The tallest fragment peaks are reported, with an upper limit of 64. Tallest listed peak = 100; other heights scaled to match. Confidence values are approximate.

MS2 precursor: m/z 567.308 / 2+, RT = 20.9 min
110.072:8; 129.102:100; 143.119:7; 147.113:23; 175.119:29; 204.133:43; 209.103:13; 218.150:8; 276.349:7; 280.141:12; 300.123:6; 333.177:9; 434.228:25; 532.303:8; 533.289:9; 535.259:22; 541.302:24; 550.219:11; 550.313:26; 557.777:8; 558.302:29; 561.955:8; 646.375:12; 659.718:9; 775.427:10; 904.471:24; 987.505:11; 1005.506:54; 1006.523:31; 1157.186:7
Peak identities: 129.10 is y1-H2O; 147.11 is y1; 204.13 is y2; 333.18 is y3; 434.23 is y4; 533.29 is y5; 558.30 is precursor-H2O^2; 646.38 is y6; 775.43 is y7; 904.47 is y8; 987.51 is b9; 1005.51 is y9
ID: KTEEIVTEGK (confidence 99%)
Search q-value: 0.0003
Source protein: Acyl-coenzyme A diphosphatase NUDT19 (Nudt19, Q6AYD9)
Organism: Rattus norvegicus
Observed mass: 1132.601 Da

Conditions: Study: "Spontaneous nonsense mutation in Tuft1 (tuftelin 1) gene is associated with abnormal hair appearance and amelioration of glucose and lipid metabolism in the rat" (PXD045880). The sample was prepared from Rattus norvegicus. Sample details: strain: BXH6 recombinant inbred; material: liver; genotype: Tuft1 nonsense mutant. The proteins underwent trypsin digestion. Which instrument and fragmentation? Orbitrap Exploris 480 and HCD.